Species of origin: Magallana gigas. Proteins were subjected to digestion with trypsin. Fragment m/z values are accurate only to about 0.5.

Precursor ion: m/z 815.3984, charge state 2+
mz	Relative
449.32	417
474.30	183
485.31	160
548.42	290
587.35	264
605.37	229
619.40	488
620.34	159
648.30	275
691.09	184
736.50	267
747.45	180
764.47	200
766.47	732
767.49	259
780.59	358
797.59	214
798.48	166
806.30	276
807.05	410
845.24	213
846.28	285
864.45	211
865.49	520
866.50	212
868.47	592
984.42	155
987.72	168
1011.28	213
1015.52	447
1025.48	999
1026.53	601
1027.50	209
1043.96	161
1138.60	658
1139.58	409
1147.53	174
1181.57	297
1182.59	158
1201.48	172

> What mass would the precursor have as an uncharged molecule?
1628.782 Da, from (m/z − 1.00728) × 2.

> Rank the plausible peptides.
TGEGFLC(+57.02)VFAVNSTK
Estimated probability: 99%

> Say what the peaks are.
1025.48 y9, 766.47 y7, 1138.60 y10, 1026.53 y9 M+1, 865.49 y8, 619.40 y6, 449.32 y4, 1139.58 y10 M+1, 1181.57 b11, 548.42 y5, 806.30 precursor-H2O^2, 736.50 y13^2, 587.35 b6-H2O, 767.49 y7 M+1, 605.37 b6, 866.50 y8 M+1, 864.45 b8, 474.30 b5-H2O, 620.34 y6 M+1, 1182.59 b11 M+1

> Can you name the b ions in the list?
b6, b8 and b11.

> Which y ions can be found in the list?
y4, y5, y6, y7, y8, y9, y10 and y13.

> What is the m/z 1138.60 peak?
m/z 1138.60 is y10: the last 10 residues (LCVFAVNSTK), charge 1+.